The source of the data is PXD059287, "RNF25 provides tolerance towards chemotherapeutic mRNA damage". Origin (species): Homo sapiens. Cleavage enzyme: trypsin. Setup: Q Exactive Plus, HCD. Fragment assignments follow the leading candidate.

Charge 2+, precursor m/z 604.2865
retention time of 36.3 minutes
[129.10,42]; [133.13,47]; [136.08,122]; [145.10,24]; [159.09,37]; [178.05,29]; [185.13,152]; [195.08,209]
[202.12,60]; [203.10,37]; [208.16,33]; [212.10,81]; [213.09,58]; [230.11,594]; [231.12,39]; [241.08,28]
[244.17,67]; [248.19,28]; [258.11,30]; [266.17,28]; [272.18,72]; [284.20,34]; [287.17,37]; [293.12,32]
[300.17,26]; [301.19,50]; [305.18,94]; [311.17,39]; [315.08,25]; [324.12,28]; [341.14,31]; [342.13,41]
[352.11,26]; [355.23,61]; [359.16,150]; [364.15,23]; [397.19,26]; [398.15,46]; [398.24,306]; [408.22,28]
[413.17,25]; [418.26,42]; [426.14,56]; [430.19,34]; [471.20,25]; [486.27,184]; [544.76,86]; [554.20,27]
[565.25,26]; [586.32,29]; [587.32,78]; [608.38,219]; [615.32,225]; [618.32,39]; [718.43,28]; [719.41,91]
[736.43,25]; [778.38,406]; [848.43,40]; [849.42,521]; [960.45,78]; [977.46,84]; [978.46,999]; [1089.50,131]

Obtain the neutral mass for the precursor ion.
Neutral mass: 1206.558 Da; formula: (m/z − 1.00728) × 2.

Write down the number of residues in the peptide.
Number of residues: 10.

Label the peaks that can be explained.
185.13 = y1 +R[Label:13C(6)15N(4)], 284.20 = y2 +V, 355.23 = y3 +A, 486.27 = y4 +M, 615.32 = y5 +E, 778.38 = y6 +Y, 849.42 = y7 +A, 978.46 = y8 +E, 230.11 = b2 +TQ, 359.16 = b3 +E, 960.45 = y8-H2O, 1089.50 = y9-NH3, 544.76 = y9-H2O++, 212.10 = b2-H2O, 213.09 = b2-NH3, 342.13 = b3-NH3, 413.17 = b4-NH3, 202.12 = a2, 258.11 = internal QE, 293.12 = internal YE, 364.15 = internal EAY, 136.08 = immonium Y

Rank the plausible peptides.
TQEAYEMAVR[Label:13C(6)15N(4)], 99%

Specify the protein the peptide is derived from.
Pseudouridylate synthase TRUB2, mitochondrial (TRUB2, O95900), residues 186 to 195.

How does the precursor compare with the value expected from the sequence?
Calculated m/z: 604.2862; error: +0.5 ppm.